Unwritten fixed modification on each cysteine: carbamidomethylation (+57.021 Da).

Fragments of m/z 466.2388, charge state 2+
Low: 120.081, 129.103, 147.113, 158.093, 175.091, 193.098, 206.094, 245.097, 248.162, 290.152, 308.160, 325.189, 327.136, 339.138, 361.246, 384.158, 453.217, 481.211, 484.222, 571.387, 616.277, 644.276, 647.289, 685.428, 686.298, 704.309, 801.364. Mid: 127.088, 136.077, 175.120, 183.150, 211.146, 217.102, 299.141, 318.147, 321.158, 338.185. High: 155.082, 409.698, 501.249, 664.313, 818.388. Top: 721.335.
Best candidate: IPGYYYR
Assignment confidence: 70%
Other possibilities: LPGYYYR [30%]
Mass alone cannot separate the I and L versions.
Observed mass: 930.463 Da
Matched peaks for the first candidate:
m/z 127.088: internal PG-CO
m/z 136.077: Y immonium
m/z 155.082: internal PG
m/z 158.093: y(1)-NH3
m/z 175.120: y(1)
m/z 183.150: a(2)
m/z 211.146: b(2)
m/z 299.141: internal YY-CO
m/z 318.147: internal PGY
m/z 321.158: y(2)-NH3
m/z 327.136: internal YY
m/z 338.185: y(2)
m/z 384.158: internal GYY
m/z 409.698: y(6)^2+
m/z 481.211: internal PGYY
m/z 484.222: y(3)-NH3
m/z 501.249: y(3)
m/z 644.276: internal PGYYY
m/z 647.289: y(4)-NH3
m/z 664.313: y(4)
m/z 704.309: y(5)-NH3
m/z 721.335: y(5)
m/z 801.364: y(6)-NH3
m/z 818.388: y(6)

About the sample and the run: Sample species: Homo sapiens. Fragmentation | HCD.